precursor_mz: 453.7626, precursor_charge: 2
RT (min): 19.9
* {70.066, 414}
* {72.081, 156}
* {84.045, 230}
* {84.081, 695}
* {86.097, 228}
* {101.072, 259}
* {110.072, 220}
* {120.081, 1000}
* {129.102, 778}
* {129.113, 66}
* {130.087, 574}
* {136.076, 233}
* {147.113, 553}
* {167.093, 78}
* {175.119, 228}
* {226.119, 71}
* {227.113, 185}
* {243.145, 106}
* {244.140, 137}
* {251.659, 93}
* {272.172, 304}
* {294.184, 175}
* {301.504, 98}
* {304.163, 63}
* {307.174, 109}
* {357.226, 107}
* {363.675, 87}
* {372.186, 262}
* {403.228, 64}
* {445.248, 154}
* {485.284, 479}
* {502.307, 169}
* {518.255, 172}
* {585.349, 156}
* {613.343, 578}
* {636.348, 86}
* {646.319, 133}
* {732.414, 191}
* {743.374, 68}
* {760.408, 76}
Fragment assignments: imm(F) = 120.081 | y1-18 = 129.102 | imm(K-17) = 84.081 | b5 = 613.343 | y1-17 = 130.087 | y1 = 147.113 | b4 = 485.284 | imm(Q) = 101.072 | imm(Q-17) = 84.045 | imm(L/I) = 86.097 | a6 = 732.414 | b2-17 = 227.113 | y2 = 294.184 | a5 = 585.349 | precursor-17^2 = 445.248 | b2 = 244.140 | b5^2 = 307.174 | b3 = 357.226 | b4^2 = 243.145 | b6 = 760.408 | imm(R) = 129.113
Peptide call: SRIQQFK
Confidence: 0.99
Modifications: none; Chemical formula: C40H67N13O11; Calculated monoisotopic mass: 905.5083 Da; Explained intensity: 70%; Taxon: Streptomyces peucetius; Observed mass: 905.511 Da; Residues whose order the peaks leave open: S1-R2
Probable second peptide in the scan: YPQDVER [z=2] - y1 = 175.119 | y2 = 304.163 | y3 = 403.228 | y4 = 518.255 | y5 = 646.319 | y6 = 743.374

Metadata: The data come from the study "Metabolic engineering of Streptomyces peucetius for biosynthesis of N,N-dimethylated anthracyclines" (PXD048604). This one is from Streptomyces peucetius subsp. caesius. For digestion, trypsin was used. Run on Q Exactive HF, fragmented with HCD.